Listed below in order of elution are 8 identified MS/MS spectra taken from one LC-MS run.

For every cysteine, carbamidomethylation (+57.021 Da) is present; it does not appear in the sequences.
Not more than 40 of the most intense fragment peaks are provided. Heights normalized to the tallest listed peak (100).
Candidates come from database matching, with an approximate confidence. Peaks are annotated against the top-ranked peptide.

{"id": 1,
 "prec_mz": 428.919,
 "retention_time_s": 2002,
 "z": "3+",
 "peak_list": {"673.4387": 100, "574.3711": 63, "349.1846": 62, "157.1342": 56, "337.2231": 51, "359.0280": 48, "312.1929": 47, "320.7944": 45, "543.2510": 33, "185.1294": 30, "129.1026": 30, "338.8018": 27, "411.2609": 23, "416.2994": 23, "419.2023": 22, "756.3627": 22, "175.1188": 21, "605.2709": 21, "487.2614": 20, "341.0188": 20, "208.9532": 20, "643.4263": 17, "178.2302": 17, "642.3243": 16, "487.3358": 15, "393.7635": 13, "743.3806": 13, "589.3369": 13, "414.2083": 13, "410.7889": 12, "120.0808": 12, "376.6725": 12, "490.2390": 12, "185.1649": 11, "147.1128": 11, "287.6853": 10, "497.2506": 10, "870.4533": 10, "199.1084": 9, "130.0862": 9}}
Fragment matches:
- 175.1188: y1+
- 414.2083: b3+
- 416.2994: y3+
- 543.2510: b4+
- 642.3243: b5+
- 643.4263: y5+
- 756.3627: b6+
Sequence: REQEVNILKR, very likely

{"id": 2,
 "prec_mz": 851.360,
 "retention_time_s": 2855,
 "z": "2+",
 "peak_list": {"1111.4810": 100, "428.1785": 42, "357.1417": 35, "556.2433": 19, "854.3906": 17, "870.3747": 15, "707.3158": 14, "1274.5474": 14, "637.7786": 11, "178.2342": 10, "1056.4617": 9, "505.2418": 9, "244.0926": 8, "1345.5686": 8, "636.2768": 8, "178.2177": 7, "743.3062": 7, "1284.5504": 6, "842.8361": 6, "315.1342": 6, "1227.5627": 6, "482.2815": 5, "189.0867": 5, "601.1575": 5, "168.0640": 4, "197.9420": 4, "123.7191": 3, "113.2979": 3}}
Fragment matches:
- 244.0926: NE internal
- 357.1417: b3+
- 428.1785: b4+
- 482.2815: y4+
- 556.2433: y9++
- 637.7786: y10++
- 842.8361: prec-NH3++
- 854.3906: y7+
- 1111.4810: y9+
- 1274.5474: y10+
- 1345.5686: y11+
Sequence: [Acetyl]-ANEAYPCPCDIGHR, very likely

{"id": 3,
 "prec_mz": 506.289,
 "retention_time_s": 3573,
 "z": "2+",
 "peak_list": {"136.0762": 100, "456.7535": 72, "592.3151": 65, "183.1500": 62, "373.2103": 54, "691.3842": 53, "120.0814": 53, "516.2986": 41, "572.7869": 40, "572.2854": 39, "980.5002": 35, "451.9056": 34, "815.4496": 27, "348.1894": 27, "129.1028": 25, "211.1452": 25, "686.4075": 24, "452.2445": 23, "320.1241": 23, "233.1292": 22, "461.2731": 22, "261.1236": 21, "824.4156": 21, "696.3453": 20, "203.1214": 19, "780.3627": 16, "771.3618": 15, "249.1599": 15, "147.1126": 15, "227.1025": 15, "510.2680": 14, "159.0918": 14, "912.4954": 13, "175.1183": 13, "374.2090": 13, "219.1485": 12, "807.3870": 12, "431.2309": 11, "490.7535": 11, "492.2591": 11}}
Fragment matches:
- 175.1183: y1+
- 456.7535: y8++
- 516.2986: y4+
- 686.4075: y6+
- 815.4496: y7+
- 912.4954: y8+
Sequence: VPEGIPIMR, very likely
Likely co-fragmented peptide: YPIYGVQWHPEK (3+, m/z 506.26): y1+ 147.1126, b2+ 261.1236, y3+ 373.2103, b3+ 374.2090, y4+ 510.2680, y5+ 696.3453, y8+ 980.5002

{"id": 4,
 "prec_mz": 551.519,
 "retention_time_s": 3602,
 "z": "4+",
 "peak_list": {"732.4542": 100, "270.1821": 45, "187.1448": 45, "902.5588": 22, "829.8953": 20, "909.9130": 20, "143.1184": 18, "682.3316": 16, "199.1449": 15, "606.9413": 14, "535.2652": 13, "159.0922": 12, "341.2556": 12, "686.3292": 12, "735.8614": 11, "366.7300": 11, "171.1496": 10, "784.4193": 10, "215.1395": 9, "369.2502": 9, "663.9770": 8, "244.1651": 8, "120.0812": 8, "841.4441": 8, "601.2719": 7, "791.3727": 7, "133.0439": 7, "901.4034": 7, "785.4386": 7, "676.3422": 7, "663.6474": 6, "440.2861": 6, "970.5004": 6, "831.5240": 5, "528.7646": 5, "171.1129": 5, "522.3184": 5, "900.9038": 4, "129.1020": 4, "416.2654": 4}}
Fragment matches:
- 129.1020: y1-H2O+
- 133.0439: immonium C(cam)
- 159.0922: immonium W
- 187.1448: a2+
- 215.1395: b2+
- 244.1651: a3+
- 528.7646: y9++
- 606.9413: y15+++
- 663.6474: y17+++
- 663.9770: y17+++ isotope
- 676.3422: y6+
- 686.3292: y11++
- 735.8614: y12++
- 791.3727: y7+
- 829.8953: y14++
- 900.9038: y15-H2O++
- 901.4034: y15-NH3++
- 909.9130: y15++
Sequence: TLGLCGMVWEHKDGTAYHK, very likely

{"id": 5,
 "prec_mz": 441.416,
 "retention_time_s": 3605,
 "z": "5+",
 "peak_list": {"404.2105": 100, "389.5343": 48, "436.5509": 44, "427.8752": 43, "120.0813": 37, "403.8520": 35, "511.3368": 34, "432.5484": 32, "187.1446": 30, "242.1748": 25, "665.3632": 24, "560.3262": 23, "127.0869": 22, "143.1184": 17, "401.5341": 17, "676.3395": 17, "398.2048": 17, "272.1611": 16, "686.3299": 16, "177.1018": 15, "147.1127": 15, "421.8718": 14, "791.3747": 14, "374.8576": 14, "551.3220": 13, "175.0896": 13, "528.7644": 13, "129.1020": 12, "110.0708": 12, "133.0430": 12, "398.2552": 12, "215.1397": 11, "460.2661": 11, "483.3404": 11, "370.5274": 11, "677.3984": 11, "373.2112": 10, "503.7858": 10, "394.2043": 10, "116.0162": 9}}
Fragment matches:
- 110.0708: immonium H
- 129.1020: y1-H2O+
- 133.0430: immonium C(cam)
- 147.1127: y1+
- 187.1446: a2+
- 215.1397: b2+
- 272.1611: b3+
- 528.7644: y9++
- 676.3395: y6+
- 686.3299: y11++
- 791.3747: y7+
Sequence: TLGLCGMVWEHKDGTAYHK, very likely

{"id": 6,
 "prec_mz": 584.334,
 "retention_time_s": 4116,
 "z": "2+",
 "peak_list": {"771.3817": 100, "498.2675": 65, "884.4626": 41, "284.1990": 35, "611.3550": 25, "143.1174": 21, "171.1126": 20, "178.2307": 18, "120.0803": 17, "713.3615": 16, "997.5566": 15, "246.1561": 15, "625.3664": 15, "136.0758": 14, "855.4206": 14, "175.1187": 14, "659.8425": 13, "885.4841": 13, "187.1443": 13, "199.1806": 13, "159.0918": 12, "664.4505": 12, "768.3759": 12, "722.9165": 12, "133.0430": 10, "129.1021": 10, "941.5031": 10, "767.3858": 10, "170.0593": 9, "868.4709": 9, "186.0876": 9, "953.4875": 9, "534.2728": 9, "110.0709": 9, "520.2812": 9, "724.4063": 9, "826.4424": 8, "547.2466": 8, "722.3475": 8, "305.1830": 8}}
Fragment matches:
- 133.0430: immonium C(cam)
- 143.1174: a2+
- 171.1126: b2+
- 175.1187: y1+
- 284.1990: b3+
- 498.2675: y4+
- 611.3550: y5+
- 771.3817: y6+
- 884.4626: y7+
- 997.5566: y8+
Sequence: VALICLPPER, near certain
Likely co-fragmented peptide: LRAPIICVLGHVDTGK (3+, m/z 583.67): y3+ 305.1830, b6+ 664.4505, y7+ 713.3615, y8+ 826.4424

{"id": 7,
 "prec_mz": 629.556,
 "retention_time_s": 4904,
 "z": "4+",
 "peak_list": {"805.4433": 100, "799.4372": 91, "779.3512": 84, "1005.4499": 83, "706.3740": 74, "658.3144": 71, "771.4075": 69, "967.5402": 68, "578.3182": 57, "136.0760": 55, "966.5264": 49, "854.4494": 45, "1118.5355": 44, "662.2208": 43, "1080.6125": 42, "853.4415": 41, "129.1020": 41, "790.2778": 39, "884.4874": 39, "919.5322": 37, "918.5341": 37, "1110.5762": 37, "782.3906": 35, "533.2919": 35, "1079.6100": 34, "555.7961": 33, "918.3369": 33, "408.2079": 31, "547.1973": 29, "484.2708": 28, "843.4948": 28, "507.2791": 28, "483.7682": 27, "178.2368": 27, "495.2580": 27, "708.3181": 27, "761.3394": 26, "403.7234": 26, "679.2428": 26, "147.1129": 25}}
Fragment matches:
- 129.1020: y1-H2O+
- 147.1129: y1+
- 533.2919: y14+++
- 547.1973: b4+
- 662.2208: b5+
- 790.2778: b6+
- 799.4372: y14++
- 854.4494: y15-H2O++
- 918.3369: b7+
- 1118.5355: b19-H2O++
Sequence: RCDDDQQPSILETAHQVLFDK, very likely
Likely co-fragmented peptide: KPAGPSVSELIVQAVSSSK (3+, m/z 628.69): y4+ 408.2079, y5+ 507.2791, y6+ 578.3182, y7+ 706.3740, y8+ 805.4433, b9+ 853.4415, b10+ 966.5264, b11+ 1079.6100

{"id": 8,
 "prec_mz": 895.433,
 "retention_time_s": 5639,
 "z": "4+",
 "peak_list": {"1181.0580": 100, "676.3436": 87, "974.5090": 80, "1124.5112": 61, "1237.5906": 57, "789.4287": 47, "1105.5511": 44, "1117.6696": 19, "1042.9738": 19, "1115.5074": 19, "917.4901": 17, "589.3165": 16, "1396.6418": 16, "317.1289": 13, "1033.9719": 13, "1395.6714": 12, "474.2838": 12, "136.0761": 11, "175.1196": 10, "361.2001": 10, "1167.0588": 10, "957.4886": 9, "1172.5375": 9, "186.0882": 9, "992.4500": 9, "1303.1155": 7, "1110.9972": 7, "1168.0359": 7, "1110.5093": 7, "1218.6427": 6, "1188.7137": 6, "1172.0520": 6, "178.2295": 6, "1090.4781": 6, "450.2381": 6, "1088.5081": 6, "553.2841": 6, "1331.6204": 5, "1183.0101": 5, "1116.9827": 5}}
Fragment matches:
- 136.0761: immonium Y
- 175.1196: y1+
- 186.0882: GQ internal
- 317.1289: MGQ internal
- 361.2001: y2+
- 450.2381: y7-H2O++
- 474.2838: y3+
- 553.2841: y9++
- 589.3165: y4+
- 676.3436: y5+
- 789.4287: y6+
- 917.4901: y7+
- 957.4886: y8-NH3+
- 974.5090: y8+
- 992.4500: b17++
- 1033.9719: b18-H2O++
- 1042.9738: b18++
- 1090.4781: b9+
- 1105.5511: y9+
- 1115.5074: b19-H2O++
- 1124.5112: b19++
- 1172.0520: b20-H2O++
- 1172.5375: b20-NH3++
- 1181.0580: b20++
- 1218.6427: y10+
- 1237.5906: b21++
- 1303.1155: b22++
- 1331.6204: b23++
Sequence: FVTHTTCQDSLGLQEHETYLIMGQISDLWR, very likely

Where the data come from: Protein digestion was performed with trypsin. Mass spectrometer: Orbitrap Fusion Lumos. Fragmentation method: HCD.